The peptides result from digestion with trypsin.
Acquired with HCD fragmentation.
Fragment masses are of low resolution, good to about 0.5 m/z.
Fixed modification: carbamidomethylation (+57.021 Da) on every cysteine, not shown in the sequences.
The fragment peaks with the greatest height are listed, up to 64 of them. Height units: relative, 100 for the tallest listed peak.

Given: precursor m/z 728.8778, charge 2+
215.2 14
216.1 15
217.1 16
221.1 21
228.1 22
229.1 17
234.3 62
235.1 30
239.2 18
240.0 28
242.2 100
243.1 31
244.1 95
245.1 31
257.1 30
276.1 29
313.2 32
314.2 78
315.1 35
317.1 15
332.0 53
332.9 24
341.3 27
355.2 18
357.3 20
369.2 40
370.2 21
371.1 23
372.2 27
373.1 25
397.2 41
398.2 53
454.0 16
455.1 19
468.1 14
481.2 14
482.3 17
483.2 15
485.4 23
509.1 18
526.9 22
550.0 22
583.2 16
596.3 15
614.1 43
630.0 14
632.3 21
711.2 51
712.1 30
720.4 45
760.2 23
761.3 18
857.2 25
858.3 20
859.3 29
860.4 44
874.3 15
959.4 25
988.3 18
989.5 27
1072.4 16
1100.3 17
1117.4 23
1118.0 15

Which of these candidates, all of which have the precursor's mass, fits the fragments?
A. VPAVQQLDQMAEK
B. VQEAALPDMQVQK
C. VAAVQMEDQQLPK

Answer: C
For the b and y ions, the match counts are 1 for A, 3 for B and 8 for C.

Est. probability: 95%
Identified fragments: y2+ at 244.1, y3+ at 357.3, y4+ at 485.4, b3+ at 242.2, b4+ at 341.3, y5-NH3+ at 596.3, a4+ at 313.2